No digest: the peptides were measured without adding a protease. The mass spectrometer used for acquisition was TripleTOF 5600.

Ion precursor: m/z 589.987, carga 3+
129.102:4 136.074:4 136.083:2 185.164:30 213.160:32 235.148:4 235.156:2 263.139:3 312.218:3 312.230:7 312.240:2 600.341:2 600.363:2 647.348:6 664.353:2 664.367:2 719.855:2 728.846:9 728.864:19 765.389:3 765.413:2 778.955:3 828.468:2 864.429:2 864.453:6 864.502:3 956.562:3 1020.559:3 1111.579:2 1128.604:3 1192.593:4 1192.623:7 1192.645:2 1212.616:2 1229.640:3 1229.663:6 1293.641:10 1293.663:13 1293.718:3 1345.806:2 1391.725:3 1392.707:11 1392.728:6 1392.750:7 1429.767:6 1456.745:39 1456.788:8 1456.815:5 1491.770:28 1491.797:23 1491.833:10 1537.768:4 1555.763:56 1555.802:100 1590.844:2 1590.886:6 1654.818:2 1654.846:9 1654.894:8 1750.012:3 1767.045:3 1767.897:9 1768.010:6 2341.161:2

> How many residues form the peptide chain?
16 residues.

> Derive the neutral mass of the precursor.
1766.939 Da. Working: subtract the proton mass 1.00728 from the m/z, then multiply by 3.

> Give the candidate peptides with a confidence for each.
IVVYTGDRTVM[+15.9949]GRIAT - almost certain

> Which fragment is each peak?
136.07: immonium Y | 185.16: a2 | 213.16: b2 | 263.14: VY internal | 312.23: b3 | 664.35: y6 | 719.86: y13-H2O^2 | 728.86: y13^2 | 864.45: y8 | 956.56: y9-CH4SO | 1020.56: y9 | 1192.62: y11 | 1229.66: y12-CH4SO | 1293.66: y12 | 1392.73: y13-CH4SO | 1456.75: y13 | 1491.80: y14-CH4SO | 1537.77: y14-H2O | 1555.80: y14 | 1654.85: y15

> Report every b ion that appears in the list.
b2 and b3.